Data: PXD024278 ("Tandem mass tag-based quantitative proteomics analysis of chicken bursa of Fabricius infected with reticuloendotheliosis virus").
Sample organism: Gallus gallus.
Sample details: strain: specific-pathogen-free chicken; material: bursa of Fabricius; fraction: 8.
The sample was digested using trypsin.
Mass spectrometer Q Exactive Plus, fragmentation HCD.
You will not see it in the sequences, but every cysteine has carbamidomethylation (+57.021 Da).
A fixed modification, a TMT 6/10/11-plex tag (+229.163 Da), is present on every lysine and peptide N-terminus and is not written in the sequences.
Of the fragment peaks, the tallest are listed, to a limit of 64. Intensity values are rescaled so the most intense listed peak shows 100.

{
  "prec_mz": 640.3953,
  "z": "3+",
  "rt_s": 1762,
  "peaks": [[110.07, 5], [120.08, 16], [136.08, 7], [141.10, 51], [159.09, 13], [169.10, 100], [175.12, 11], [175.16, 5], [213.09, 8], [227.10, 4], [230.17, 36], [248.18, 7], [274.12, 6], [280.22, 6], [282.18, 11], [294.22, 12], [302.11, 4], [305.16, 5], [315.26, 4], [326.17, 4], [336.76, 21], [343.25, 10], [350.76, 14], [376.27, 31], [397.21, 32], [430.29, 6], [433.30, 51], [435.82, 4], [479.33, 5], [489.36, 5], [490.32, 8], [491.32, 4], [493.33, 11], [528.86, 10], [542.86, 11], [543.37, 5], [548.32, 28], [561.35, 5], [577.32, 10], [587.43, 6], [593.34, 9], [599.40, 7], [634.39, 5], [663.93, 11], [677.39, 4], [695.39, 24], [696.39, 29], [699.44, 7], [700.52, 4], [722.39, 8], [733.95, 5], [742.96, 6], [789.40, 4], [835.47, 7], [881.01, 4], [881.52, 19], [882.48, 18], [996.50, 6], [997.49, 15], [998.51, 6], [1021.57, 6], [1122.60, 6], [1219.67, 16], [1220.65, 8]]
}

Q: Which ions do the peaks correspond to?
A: 175.12 (y1), 593.34 (y5), 722.39 (y6), 835.47 (y7), 1021.57 (y9), 1122.60 (y10), 1219.67 (y11), 587.43 (b1), 294.22 (b1(2+)), 700.52 (b2), 350.76 (b2(2+)), 493.33 (b5(2+)), 542.86 (b6(2+)), 599.40 (b7(2+)), 663.93 (b8(2+)), 699.44 (b9(2+)), 742.96 (b10(2+)), 305.16 (y2-NH3), 733.95 (b10-H2O(2+)), 634.39 (prec-H2O(3+)), 120.08 (immonium F), 230.17 (whole tag)

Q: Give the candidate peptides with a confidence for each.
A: KIPTSVIEASIFR
Assignment confidence: high

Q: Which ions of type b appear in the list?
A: b1, b2, b5, b6, b7, b8, b9 and b10.